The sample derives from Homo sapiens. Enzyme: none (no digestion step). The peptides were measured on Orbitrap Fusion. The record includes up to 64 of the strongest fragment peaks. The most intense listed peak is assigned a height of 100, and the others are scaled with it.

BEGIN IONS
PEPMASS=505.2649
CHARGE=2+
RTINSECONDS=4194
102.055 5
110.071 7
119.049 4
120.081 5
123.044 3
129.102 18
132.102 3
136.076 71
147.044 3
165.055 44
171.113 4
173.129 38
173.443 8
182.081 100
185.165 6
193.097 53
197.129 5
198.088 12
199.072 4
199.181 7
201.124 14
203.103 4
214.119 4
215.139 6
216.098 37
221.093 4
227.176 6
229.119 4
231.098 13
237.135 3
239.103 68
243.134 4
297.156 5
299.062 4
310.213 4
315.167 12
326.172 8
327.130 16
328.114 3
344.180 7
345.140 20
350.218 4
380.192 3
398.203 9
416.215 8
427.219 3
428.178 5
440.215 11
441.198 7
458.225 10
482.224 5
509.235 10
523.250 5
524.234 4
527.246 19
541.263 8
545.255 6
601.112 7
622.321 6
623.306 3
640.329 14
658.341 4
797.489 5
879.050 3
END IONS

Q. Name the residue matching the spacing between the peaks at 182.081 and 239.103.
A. Gap of 57.022 observed, consistent with residue mass 57.021 for glycine (G).

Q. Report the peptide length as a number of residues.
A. A total of 9 residues.

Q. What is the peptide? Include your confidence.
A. TVNTELLGY
Probability correct: 0.99

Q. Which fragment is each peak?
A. 102.055 = imm(E), 136.076 = imm(Y), 171.113 = int LG, 173.129 = a2, 182.081 = y1, 198.088 = int NT-H2O, 199.181 = int LL-CO, 201.124 = b2, 203.103 = int TE-CO, 214.119 = int VN, 215.139 = int EL-CO, 216.098 = int NT, 221.093 = y2-H2O, 227.176 = int LL, 231.098 = int TE, 239.103 = y2, 243.134 = int EL, 297.156 = b3-H2O, 315.167 = b3, 326.172 = int TEL-H2O, 327.130 = int NTE-H2O, 344.180 = int TEL, 345.140 = int NTE, 398.203 = b4-H2O, 416.215 = b4, 458.225 = int NTEL, 527.246 = b5-H2O, 545.255 = b5, 640.329 = b6-H2O, 658.341 = b6

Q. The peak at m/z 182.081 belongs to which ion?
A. Identity of m/z 182.081: y1 - the last residue (Y), charge 1+.